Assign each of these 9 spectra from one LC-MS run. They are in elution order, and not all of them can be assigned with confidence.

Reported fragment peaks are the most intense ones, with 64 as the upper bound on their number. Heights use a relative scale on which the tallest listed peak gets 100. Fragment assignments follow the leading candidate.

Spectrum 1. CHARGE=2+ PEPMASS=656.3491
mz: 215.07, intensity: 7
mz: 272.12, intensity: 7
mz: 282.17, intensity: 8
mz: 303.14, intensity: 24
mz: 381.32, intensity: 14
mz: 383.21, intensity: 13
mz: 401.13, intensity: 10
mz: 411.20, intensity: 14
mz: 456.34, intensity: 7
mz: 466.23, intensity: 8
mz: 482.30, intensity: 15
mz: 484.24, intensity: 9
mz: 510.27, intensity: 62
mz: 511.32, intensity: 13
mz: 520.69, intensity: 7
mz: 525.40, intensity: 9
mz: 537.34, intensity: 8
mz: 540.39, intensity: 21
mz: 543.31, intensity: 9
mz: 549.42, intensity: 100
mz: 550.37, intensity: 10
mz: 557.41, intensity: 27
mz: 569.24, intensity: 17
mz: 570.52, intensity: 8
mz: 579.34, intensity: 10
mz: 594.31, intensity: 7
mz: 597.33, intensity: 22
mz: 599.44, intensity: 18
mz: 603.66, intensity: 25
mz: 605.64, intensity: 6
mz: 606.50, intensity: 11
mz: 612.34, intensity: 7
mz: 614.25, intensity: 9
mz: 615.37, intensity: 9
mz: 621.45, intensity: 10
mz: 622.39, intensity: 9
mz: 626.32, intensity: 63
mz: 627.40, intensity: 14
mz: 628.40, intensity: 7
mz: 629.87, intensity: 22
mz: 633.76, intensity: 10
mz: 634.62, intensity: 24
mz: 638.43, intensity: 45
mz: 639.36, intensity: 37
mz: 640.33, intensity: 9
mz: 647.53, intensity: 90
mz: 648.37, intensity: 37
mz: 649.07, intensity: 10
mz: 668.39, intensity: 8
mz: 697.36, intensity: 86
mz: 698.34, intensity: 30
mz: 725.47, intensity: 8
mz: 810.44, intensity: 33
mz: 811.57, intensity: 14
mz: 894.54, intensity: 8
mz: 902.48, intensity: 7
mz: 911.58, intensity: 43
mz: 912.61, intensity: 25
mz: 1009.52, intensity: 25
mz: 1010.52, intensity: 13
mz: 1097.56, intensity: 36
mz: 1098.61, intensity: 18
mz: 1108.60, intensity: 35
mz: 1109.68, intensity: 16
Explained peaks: -
Rank 1: no reliable match

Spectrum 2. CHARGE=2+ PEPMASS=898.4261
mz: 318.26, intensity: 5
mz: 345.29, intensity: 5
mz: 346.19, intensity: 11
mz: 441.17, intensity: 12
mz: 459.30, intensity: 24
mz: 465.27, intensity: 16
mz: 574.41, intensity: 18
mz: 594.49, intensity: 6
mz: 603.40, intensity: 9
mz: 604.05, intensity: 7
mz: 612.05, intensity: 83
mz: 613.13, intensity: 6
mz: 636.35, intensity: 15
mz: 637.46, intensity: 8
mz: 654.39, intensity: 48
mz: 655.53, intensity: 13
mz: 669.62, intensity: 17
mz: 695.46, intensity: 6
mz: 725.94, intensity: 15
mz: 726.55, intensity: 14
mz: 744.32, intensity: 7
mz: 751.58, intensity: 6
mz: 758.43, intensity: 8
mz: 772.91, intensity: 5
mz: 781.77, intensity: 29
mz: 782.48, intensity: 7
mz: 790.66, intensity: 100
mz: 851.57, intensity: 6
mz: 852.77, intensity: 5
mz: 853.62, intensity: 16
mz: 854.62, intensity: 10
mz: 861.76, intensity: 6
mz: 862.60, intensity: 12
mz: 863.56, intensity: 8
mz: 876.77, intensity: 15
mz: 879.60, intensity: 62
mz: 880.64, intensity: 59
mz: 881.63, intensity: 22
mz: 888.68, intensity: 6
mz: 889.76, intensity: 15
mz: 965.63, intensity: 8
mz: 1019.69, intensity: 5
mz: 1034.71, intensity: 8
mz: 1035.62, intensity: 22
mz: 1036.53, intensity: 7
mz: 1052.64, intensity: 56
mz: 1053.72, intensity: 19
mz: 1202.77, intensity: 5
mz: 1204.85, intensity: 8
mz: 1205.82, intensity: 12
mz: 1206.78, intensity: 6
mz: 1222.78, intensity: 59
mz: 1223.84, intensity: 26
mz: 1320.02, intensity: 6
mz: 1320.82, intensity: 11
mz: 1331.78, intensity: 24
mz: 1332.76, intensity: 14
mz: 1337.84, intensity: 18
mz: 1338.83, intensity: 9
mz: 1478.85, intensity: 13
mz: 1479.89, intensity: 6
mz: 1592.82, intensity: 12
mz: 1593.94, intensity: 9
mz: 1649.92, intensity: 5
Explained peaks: 465.27 is y4; 594.49 is y5; 695.46 is y6; 851.57 is y7; 965.63 is y8; 1052.64 is y9; 1222.78 is y11; 612.05 is y11++; 1337.84 is y12; 669.62 is y12++; 725.94 is y13++; 790.66 is y14++; 346.19 is b3; 459.30 is b4; 574.41 is b5; 1202.77 is b11; 1331.78 is b12; 1478.85 is b13; 1592.82 is b14; 1649.92 is b15; 1034.71 is y9-H2O; 1035.62 is y9-NH3; 1204.85 is y11-H2O; 1205.82 is y11-NH3; 1320.82 is y12-NH3; 781.77 is y14-H2O++; 603.40 is a6; 889.76 is prec-H2O++; 1036.53 is y9-NH3 isotope; 1053.72 is y9 isotope; 1206.78 is y11-NH3 isotope; 1223.84 is y11 isotope; 1332.76 is b12 isotope; 1338.83 is y12 isotope; 1479.89 is b13 isotope; 1593.94 is b14 isotope
Rank 1: TDEIDGISNRTEFNGK
Assignment confidence: confident
Other possibilities: none found

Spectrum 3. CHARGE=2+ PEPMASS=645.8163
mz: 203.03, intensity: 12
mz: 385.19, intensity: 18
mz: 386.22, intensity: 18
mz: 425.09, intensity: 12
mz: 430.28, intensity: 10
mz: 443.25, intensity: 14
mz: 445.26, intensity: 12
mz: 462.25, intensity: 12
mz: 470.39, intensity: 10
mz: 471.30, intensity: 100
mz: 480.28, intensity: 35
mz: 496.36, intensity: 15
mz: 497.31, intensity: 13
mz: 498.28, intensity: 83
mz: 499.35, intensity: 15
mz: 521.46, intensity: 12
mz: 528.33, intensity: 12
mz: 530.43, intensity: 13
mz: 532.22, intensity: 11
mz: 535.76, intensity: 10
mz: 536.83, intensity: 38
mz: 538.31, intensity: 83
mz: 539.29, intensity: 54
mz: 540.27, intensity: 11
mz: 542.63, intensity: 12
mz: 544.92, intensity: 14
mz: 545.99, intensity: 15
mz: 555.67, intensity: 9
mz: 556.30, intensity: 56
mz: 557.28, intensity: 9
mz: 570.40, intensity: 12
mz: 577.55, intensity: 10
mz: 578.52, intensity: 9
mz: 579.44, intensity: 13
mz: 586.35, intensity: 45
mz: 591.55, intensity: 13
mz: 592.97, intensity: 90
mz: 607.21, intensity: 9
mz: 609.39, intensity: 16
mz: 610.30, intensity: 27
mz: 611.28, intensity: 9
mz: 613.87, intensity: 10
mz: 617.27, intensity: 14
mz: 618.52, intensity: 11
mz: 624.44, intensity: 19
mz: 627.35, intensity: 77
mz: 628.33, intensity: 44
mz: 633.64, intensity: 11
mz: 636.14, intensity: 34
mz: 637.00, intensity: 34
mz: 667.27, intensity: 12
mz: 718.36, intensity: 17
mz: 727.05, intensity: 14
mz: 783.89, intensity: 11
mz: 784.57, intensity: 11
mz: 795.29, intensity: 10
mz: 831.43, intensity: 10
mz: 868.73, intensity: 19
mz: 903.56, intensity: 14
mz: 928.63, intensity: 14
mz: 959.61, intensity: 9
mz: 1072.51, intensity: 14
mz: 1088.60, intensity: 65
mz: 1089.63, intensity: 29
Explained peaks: 203.03 is y2; 667.27 is y6; 795.29 is y8; 496.36 is b4; 624.44 is b6; 784.57 is b7; 928.63 is b9; 1088.60 is b10; 637.00 is prec-H2O++; 1089.63 is b10 isotope
Rank 1: LRLLGAC[Carbamidomethyl]GSC[Carbamidomethyl]PS
Assignment confidence: confident
Other possibilities: none found

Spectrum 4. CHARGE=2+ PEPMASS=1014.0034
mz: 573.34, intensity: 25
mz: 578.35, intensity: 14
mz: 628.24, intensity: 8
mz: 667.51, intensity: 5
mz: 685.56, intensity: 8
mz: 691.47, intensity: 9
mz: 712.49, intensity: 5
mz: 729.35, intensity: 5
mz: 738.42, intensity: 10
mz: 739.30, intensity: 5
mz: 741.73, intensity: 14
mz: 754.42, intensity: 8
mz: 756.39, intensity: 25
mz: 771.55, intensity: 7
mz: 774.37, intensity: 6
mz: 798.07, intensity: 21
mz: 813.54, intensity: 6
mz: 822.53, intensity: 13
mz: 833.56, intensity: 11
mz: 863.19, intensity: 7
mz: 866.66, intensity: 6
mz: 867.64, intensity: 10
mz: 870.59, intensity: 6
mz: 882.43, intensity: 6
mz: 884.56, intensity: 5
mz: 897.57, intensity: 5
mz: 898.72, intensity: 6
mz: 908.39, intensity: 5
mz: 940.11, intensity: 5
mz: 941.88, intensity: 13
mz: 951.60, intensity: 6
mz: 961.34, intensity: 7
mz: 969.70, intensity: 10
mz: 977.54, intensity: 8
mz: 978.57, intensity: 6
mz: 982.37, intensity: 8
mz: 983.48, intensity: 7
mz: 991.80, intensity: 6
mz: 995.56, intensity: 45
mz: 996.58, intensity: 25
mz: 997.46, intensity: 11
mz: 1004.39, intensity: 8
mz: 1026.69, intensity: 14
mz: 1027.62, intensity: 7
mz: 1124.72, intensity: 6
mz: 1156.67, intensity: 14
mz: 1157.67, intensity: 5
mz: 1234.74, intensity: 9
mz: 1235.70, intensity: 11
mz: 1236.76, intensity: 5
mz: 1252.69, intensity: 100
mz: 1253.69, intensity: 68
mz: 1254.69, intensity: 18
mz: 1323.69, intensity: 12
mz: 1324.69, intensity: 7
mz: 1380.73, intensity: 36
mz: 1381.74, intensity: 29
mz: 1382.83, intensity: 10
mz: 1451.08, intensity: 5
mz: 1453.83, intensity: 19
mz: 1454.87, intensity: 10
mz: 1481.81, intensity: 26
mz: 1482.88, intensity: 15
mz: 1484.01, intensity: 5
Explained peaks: 578.35 is y5; 691.47 is y6; 822.53 is y7; 969.70 is y8; 1026.69 is y9; 1252.69 is y11; 1323.69 is y12; 1380.73 is y13; 1481.81 is y14; 741.73 is y14++; 798.07 is y15++; 833.56 is y16++; 774.37 is b9; 951.60 is y8-H2O; 1234.74 is y11-H2O; 1235.70 is y11-NH3; 628.24 is b7-H2O; 756.39 is b9-H2O; 1004.39 is prec-H2O++; 1027.62 is y9 isotope; 1236.76 is y11-NH3 isotope; 1253.69 is y11 isotope; 1324.69 is y12 isotope; 1381.74 is y13 isotope; 1482.88 is y14 isotope
Rank 1: GSSEALTGAPEGFMISSRTK as its M+1 isotope
Assignment confidence: confident
Other possibilities: none found

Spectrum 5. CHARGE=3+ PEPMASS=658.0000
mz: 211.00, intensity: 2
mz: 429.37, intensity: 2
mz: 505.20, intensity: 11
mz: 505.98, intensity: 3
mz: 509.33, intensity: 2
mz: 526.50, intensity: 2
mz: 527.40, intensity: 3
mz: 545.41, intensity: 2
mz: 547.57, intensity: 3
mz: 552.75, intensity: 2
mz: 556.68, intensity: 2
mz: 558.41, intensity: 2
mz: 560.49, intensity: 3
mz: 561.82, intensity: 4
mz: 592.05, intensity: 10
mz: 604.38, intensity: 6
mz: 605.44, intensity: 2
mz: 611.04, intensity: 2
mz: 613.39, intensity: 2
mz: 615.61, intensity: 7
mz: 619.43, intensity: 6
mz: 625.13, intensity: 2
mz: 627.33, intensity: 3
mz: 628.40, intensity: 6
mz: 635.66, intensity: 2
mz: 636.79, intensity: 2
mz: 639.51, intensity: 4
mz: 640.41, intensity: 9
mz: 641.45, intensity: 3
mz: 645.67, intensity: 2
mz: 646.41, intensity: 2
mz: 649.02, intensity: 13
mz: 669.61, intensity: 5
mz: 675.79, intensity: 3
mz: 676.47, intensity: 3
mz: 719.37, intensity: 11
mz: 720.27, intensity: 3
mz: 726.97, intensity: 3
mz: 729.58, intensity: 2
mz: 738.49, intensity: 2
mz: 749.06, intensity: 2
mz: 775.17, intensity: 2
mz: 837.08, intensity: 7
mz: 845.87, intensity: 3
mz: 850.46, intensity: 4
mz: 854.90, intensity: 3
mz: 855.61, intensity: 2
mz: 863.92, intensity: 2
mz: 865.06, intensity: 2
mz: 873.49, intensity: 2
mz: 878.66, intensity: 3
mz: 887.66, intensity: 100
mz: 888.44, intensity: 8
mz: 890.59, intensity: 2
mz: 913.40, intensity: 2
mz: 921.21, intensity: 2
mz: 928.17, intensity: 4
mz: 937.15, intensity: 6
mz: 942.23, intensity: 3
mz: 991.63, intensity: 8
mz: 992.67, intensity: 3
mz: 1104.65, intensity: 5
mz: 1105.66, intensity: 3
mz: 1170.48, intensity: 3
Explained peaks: 604.38 is y6; 719.37 is y7; 850.46 is y8; 560.49 is y10++; 669.61 is y12++; 837.08 is y14++; 887.66 is y15++; 592.05 is y15+++; 937.15 is y16++; 505.20 is b8++; 561.82 is b9++; 627.33 is b10++; 913.40 is b16++; 991.63 is b8-H2O; 1104.65 is b9-H2O; 605.44 is y6 isotope; 720.27 is y7 isotope; 992.67 is b8-H2O isotope
Rank 1: VVTYD[Carbamidomethyl]FARLMDGATEVK
Assignment confidence: likely
Other possibilities: none found

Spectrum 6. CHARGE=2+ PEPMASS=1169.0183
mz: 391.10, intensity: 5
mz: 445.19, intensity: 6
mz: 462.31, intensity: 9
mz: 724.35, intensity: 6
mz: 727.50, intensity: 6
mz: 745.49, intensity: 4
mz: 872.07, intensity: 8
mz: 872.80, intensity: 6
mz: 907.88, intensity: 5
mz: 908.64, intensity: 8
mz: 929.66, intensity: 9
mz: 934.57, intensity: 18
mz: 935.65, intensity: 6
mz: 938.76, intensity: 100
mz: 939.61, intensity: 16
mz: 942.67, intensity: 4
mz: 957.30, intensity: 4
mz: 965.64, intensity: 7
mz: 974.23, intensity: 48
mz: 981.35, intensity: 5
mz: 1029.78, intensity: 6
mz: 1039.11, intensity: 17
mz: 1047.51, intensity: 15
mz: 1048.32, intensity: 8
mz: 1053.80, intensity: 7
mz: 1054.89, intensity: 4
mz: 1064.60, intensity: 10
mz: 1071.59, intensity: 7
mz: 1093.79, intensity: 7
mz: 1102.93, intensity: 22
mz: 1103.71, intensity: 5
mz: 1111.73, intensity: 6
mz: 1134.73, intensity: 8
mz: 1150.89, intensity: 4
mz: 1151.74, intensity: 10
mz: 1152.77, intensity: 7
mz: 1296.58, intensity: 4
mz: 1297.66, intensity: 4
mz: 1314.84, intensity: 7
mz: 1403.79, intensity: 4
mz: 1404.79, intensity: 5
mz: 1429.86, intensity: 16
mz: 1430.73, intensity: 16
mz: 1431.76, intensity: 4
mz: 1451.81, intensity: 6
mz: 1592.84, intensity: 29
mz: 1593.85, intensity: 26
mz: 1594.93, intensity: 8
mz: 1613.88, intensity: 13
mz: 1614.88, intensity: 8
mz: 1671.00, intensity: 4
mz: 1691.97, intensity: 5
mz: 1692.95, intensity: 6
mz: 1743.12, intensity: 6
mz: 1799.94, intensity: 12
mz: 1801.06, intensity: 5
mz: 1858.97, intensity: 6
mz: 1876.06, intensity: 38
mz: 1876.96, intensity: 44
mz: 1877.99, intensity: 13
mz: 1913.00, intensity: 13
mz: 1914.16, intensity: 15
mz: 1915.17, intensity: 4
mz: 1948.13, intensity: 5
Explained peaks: 724.35 is y6; 934.57 is y8; 1071.59 is y9; 1314.84 is y11; 1429.86 is y12; 1592.84 is y13; 1691.97 is y14; 1876.06 is y16; 938.76 is y16++; 974.23 is y17++; 1047.51 is y18++; 1111.73 is y19++; 462.31 is b4; 745.49 is b7; 908.64 is b8; 1403.79 is b12; 1613.88 is b14; 1671.00 is b15; 1799.94 is b16; 1913.00 is b17; 1858.97 is y16-NH3; 929.66 is y16-H2O++; 445.19 is b4-NH3; 727.50 is b7-H2O; 1134.73 is b10-H2O; 1102.93 is b19++ or y19-H2O++; 935.65 is y8 isotope; 1430.73 is y12 isotope; 1593.85 is y13 isotope; 1614.88 is b14 isotope; 1692.95 is y14 isotope; 1801.06 is b16 isotope; 1876.96 is y16 isotope; 1914.16 is b17 isotope
Rank 1: DQFAPSVYDENHPIGEIYQD
Assignment confidence: confident
Other possibilities: none found

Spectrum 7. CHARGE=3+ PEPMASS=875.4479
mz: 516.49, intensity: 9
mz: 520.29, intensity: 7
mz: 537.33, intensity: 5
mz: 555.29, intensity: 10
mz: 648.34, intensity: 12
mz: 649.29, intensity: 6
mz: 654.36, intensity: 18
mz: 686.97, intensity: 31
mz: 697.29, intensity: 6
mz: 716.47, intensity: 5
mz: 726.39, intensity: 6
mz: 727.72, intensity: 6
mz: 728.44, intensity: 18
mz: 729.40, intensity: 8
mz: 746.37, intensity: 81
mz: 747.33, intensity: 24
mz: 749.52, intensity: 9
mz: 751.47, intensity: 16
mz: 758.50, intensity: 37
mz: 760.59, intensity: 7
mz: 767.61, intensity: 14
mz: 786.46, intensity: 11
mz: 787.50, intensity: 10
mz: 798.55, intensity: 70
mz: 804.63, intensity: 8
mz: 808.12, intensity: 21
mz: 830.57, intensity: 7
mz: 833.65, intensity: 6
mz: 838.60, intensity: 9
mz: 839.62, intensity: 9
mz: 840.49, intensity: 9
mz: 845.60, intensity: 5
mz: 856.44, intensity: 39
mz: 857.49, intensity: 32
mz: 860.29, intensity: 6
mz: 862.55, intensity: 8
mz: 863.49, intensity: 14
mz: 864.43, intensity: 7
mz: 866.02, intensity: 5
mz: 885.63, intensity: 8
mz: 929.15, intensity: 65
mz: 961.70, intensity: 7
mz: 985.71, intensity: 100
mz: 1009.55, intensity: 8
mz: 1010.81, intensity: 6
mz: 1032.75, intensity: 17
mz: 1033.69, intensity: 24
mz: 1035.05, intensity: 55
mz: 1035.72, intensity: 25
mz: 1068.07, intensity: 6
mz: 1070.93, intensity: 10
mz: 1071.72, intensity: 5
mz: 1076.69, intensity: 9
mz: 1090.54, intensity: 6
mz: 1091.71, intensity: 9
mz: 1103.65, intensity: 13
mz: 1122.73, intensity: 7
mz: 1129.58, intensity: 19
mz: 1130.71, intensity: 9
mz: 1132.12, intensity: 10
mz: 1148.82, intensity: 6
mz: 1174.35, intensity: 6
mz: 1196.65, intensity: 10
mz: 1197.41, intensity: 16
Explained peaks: 516.49 is y9++; 686.97 is y12++; 751.47 is y13++; 808.12 is y14++; 929.15 is y16++; 985.71 is y17++; 1035.05 is y18++; 1091.71 is y19++; 1148.82 is y20++; 1197.41 is y21++; 798.55 is y21+++; 555.29 is b5; 654.36 is b6; 1009.55 is b9; 1122.73 is b10; 1129.58 is y10-NH3; 862.55 is b8-H2O; 863.49 is b8-NH3 or y15-H2O++; 1130.71 is y10-NH3 isotope
Rank 1: DDPNLVILEIEPEDIRLMNAGEK as its M+1 isotope
Assignment confidence: confident
Other possibilities: none found

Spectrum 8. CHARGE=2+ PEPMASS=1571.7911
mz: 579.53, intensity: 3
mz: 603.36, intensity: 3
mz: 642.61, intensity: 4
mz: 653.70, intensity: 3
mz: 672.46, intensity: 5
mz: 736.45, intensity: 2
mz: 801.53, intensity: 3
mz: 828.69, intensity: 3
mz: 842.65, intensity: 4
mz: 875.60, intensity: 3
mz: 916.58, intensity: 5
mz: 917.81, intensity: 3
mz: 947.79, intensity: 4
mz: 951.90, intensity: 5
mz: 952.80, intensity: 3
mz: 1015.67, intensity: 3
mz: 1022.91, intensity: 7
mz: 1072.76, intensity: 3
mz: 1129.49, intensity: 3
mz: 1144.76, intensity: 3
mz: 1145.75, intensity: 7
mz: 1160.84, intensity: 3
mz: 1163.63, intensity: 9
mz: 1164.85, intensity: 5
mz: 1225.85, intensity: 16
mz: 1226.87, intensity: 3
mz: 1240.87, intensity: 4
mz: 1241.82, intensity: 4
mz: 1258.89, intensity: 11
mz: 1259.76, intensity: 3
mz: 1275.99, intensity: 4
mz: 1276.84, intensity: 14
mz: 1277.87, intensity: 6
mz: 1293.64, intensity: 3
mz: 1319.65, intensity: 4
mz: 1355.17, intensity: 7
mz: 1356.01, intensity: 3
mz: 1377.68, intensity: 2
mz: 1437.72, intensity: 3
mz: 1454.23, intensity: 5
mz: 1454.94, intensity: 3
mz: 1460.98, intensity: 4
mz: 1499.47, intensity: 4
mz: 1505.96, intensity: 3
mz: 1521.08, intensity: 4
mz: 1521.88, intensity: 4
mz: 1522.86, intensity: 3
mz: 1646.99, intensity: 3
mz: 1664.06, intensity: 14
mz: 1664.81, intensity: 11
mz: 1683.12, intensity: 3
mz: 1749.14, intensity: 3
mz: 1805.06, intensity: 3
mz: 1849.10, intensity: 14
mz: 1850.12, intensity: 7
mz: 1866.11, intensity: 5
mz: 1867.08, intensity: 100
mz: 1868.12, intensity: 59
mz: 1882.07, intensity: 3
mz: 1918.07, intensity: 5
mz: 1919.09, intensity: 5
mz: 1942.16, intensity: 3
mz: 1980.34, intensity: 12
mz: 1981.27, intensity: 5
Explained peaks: 801.53 is y7; 916.58 is y8; 1015.67 is y9; 1225.85 is y11; 1683.12 is y15; 1867.08 is y17; 1980.34 is y18; 1163.63 is b12; 1276.84 is b13; 1460.98 is b15; 1918.07 is b19; 1849.10 is y17-H2O; 1145.75 is b12-H2O; 1258.89 is b13-H2O; 1226.87 is y11 isotope; 1277.87 is b13 isotope; 1868.12 is y17 isotope; 1919.09 is b19 isotope; 1981.27 is y18 isotope
Rank 1: VSESGVESLGFAIPSNDVEPIVDQLLQN[Deamidated]GK
Assignment confidence: possible
Other possibilities: VSESGVESLGFAIPSNDVEPIVDQ[Deamidated]LLQNGK (unlikely); VSESGVESLGFAIPSNDVEPIVDQLLQ[Deamidated]NGK (unlikely)
The site of the modification is ambiguous.

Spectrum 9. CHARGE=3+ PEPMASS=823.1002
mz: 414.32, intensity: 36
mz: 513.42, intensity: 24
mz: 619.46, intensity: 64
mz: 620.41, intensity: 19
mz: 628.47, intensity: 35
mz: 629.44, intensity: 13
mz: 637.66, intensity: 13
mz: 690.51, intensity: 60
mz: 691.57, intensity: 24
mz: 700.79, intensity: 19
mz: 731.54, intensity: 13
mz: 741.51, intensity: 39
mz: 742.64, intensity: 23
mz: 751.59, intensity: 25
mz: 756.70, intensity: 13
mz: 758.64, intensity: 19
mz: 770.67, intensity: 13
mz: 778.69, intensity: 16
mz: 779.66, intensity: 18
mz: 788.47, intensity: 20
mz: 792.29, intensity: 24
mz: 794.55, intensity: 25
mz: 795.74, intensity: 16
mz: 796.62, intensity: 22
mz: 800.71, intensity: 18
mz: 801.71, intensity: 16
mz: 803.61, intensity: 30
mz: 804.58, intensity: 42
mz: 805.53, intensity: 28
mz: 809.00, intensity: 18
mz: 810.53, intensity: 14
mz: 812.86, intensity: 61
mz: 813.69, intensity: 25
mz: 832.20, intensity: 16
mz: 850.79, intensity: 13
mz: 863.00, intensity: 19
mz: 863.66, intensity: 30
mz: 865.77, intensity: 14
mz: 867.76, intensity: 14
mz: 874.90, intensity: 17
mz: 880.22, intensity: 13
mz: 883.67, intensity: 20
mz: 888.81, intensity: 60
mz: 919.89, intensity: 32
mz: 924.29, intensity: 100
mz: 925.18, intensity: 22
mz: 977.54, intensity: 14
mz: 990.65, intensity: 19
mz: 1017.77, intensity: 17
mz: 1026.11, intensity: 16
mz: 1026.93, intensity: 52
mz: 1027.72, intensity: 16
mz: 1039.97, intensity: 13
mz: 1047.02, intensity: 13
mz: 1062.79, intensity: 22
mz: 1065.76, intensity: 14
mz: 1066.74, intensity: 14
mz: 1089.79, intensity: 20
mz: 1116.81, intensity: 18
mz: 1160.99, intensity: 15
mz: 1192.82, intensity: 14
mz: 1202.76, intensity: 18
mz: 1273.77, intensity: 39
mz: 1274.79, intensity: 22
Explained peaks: 619.46 is y5; 690.51 is y6; 803.61 is y7; 1065.76 is y9; 796.62 is y14++; 1116.81 is b10; 758.64 is b14++; 832.20 is b15++; 888.81 is b16++; 924.29 is b17++; 1089.79 is b20++; 620.41 is y5 isotope; 691.57 is y6 isotope
Rank 1: DARDIVFGIEQGVDFIAPSFIR as its M+2 isotope
Assignment confidence: probable
Other possibilities: none found

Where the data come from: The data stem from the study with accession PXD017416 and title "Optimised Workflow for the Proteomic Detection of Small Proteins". Sampled organism(s): Bacillus subtilis subsp. subtilis str. 168. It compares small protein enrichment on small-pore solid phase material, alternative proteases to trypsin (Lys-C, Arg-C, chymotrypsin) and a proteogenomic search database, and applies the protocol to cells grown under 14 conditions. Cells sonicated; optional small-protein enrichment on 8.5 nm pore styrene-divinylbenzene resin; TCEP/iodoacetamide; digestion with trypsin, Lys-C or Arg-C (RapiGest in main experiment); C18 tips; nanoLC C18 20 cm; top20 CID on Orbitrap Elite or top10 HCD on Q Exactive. Proteins were subjected to digestion with trypsin. Fragmentation was carried out by CID. Fragment masses are of low resolution, good to about 0.5 m/z.